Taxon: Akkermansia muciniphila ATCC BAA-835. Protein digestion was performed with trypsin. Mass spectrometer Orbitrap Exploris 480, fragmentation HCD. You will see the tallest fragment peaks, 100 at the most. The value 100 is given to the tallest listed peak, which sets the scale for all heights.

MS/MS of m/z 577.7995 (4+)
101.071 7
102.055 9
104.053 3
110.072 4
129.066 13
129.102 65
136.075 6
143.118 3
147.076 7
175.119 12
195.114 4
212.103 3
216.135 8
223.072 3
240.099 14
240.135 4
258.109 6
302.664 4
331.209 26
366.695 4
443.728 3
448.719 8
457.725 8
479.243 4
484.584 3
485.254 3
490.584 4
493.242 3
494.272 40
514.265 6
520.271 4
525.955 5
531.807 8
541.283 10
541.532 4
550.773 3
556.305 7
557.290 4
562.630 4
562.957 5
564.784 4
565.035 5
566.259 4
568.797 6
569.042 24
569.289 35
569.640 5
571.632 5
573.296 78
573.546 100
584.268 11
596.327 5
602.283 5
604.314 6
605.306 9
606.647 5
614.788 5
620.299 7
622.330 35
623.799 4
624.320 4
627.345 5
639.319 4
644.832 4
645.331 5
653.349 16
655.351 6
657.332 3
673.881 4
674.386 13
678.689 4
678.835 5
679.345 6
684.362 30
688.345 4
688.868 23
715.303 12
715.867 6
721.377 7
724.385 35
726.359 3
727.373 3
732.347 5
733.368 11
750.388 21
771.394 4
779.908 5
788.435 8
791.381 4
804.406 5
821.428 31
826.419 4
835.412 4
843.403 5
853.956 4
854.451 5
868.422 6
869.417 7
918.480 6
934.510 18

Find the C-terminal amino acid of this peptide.
R (arginine).

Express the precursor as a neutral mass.
2307.169 Da, where the mass equals 4 times (m/z − 1.00728).

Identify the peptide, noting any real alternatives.
EQSKEMKAANEKLAQQYGVR
Posterior probability: 99%

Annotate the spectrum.
101.071 [imm Q], 102.055 [a1], 104.053 [imm M], 136.075 [imm Y], 175.119 [y1], 216.135 [SK internal], 240.099 [b2-H2O], 258.109 [b2], 331.209 [y3], 457.725 [b8-H2O++], 493.242 [b9-H2O++], 494.272 [y4], 520.271 [b14+++], 525.955 [y14+++], 531.807 [y9++], 562.957 [b15+++], 569.640 [y15+++], 573.296 [parent-H2O++++], 573.546 [parent-NH3++++], 584.268 [b5-H2O], 596.327 [y10++], 602.283 [b5], 605.306 [y5-NH3], 614.788 [b11-H2O++], 622.330 [y5], 644.832 [y11-NH3++], 645.331 [y11-NH3++ iso1], 653.349 [y11++], 655.351 [y17+++], 678.835 [b12-H2O++], 684.362 [y18+++], 688.868 [y12++], 715.303 [b6-H2O], 715.867 [y13-NH3++], 724.385 [y13++], 733.368 [y6-NH3], 750.388 [y6], 771.394 [b14-NH3++], 788.435 [y14++], 804.406 [y7-NH3], 821.428 [y7], 835.412 [b15-NH3++], 843.403 [b7-H2O], 853.956 [y15++], 854.451 [y15++ iso1], 918.480 [y16++], 934.510 [y8]

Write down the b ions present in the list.
b2, b5, b14 and b15.

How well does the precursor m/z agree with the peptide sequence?
+2.1 ppm, based on a calculated m/z of 577.7983.

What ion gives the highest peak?
Peak m/z 573.546 -> parent-NH3++++: the whole peptide after loss of ammonia.